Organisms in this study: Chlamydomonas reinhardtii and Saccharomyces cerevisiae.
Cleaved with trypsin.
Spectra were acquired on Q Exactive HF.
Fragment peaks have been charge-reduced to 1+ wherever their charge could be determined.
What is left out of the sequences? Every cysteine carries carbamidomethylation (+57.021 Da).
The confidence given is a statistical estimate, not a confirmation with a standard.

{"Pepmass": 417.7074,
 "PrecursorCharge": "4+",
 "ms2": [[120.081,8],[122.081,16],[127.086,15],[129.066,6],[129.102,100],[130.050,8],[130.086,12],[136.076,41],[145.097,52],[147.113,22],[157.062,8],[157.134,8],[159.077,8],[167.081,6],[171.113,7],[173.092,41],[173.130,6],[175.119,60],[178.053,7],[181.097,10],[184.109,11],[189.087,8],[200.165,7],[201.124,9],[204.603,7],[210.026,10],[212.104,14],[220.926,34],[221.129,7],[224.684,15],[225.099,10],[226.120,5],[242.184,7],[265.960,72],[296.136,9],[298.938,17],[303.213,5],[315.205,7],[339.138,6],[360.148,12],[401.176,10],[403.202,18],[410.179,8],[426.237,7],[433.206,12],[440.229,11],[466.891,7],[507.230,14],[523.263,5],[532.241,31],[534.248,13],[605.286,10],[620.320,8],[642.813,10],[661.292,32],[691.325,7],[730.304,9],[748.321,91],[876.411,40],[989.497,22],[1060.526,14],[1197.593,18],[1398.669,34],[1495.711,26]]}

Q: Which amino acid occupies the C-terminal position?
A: R, that is, arginine.

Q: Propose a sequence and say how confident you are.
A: ATPNSHALKSEENNR - 99%

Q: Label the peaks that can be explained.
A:
a2 145.097
b2 173.092
y1 175.119
int. PN-CO 184.109
int. PN 212.104
int. SH 225.099
int. LK 242.184
int. SHA 296.136
int. NSH 339.138
y3 403.202
y12 3+ 466.891
int. PNSHA 507.230
y4 532.241
y11 2+ 642.813
y5 661.292
y12-NH3 2+ 691.325
y6-H2O 730.304
y6 748.321
y7 876.411
y8 989.497
y9 1060.526
y10 1197.593
y12 1398.669
y13 1495.711

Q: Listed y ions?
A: y1, y3, y4, y5, y6, y7, y8, y9, y10, y11, y12 and y13.

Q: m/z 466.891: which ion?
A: The peak at m/z 466.891 is assigned to y12 3+, which represents the last 12 residues (NSHALKSEENNR), charge 3+.